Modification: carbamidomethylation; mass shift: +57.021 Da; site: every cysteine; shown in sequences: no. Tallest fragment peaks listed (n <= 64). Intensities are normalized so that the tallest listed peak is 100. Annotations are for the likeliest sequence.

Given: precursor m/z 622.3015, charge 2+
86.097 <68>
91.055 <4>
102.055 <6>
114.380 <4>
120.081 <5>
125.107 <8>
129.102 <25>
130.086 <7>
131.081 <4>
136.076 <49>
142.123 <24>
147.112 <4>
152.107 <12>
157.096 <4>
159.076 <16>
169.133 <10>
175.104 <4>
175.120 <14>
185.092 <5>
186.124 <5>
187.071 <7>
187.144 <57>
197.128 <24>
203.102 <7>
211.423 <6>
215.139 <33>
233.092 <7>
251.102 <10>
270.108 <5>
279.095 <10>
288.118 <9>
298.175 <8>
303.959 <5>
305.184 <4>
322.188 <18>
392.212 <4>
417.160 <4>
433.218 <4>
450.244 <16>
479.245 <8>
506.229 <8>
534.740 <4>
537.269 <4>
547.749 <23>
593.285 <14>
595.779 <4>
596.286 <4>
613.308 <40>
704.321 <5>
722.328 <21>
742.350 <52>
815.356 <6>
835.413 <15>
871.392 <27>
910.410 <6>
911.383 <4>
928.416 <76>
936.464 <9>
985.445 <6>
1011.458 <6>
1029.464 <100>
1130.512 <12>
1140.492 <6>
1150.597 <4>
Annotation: y1 +R (175.120), y2 +F (322.188), y3 +Q (450.244), y4 +Y (613.308), y5 +E (742.350), y6 +E (871.392), y7 +G (928.416), y8 +T (1029.464), y9 +T (1130.512), b2 +LT (215.139), y3-NH3 (433.218), y4-NH3 (596.286), y7-H2O (910.410), y7-NH3 (911.383), y8-H2O (1011.458), y8-H2O 2+ (506.229), b2-H2O (197.128), b3-H2O (298.175), a2 (187.144), int TG-CO (131.081), int TG (159.076), int TT-H2O (185.092), int GE (187.071), int TT (203.102), int TGE-H2O (270.108), int TGE (288.118), int TGEE (417.160), L/I immonium (86.097), E immonium (102.055), F immonium (120.081), Y immonium (136.076)
Sequence: LTTGEEYQFR
Match confidence: 99%
Not ruled out: none
Modified residues: none; Calculated mass: 1242.5881 Da; Precursor mass error: +0.3 ppm; Explained intensity: 71%; Bond coverage: 9 of 9; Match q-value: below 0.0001; Taxon: Mus musculus; Observed mass: 1242.588 Da

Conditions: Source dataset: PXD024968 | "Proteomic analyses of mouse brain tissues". The sample was prepared from Mus musculus. The proteins had been digested by trypsin. Mass spectrometer: Q Exactive HF. Fragmentation method: HCD.